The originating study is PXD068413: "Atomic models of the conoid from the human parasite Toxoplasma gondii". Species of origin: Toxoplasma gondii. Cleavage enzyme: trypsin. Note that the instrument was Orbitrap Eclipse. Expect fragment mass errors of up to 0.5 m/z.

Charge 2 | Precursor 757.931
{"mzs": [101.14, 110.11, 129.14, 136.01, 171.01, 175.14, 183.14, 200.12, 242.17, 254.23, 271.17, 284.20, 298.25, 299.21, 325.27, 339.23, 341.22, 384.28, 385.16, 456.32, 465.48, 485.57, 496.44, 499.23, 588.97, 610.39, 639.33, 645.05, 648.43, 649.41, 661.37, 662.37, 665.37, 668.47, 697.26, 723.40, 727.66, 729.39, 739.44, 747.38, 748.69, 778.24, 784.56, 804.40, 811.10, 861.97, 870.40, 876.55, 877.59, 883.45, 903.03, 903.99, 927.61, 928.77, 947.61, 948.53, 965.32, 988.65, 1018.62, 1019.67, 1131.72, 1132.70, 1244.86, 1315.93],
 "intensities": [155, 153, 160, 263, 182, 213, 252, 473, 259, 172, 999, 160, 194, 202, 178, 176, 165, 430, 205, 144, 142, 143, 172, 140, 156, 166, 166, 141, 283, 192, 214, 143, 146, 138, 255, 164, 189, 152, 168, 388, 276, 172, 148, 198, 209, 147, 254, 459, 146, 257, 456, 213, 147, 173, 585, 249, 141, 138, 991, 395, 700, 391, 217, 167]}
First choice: AQAILAAEVSTLTAR
Confidence: firm
Alternatives: n/a
Mods: none; Bonds covered: 9 of 14; From protein: Non-specific serine/threonine protein kinase (TGME49_313900, S8GBZ5); Protein positions: 885-899; Taxon: Toxoplasma gondii
Explained peaks: y1 = 175.14; b2-17 = 183.14; b2 = 200.12; b3-17 = 254.23; b3 = 271.17; b4 = 384.28; b7 = 639.33; y6 = 648.43; y7 = 747.38; y8 = 876.55; y8 13C = 877.59; y9 = 947.61; y9 13C = 948.53; y10 = 1018.62; y10 13C = 1019.67; y11 = 1131.72; y11 13C = 1132.70; y12 = 1244.86; y13 = 1315.93